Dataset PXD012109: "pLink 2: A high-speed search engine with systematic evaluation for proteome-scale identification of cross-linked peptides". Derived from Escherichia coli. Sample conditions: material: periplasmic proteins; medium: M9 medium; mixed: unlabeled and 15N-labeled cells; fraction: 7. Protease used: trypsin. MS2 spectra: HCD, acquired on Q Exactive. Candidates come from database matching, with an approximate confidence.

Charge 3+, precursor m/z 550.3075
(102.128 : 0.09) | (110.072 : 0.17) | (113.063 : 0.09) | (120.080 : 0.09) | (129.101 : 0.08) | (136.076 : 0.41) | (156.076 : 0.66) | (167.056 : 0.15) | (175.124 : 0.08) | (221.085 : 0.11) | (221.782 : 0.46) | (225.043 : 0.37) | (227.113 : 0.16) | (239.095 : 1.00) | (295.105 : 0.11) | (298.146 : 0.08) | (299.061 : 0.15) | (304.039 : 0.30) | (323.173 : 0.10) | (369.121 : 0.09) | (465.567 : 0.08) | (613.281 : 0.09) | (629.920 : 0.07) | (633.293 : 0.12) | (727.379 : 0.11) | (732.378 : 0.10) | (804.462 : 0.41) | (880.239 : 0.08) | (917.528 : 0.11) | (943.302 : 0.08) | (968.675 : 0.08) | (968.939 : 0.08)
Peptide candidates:
#1 LPPQPVTAIVYTAAAH (0.85)
Chemical formula: C77H121N19O21; Monoisotopic mass: 1647.8984 Da; Precursor mass error: +1.3 ppm; Explained intensity: 38%; Cleavages seen: 6 of 15; Observed mass: 1647.901 Da; Specificity: one end was not made by the enzyme; Order not fixed by the main ion series: L1-A8, Y11-A13
Labelled peaks:
y1	156.08
immonium Y	136.08
b8	804.46
immonium H	110.07
y2	227.11
y6	633.29
b9	917.53
int PPQ	323.17
y7	732.38
y3	298.15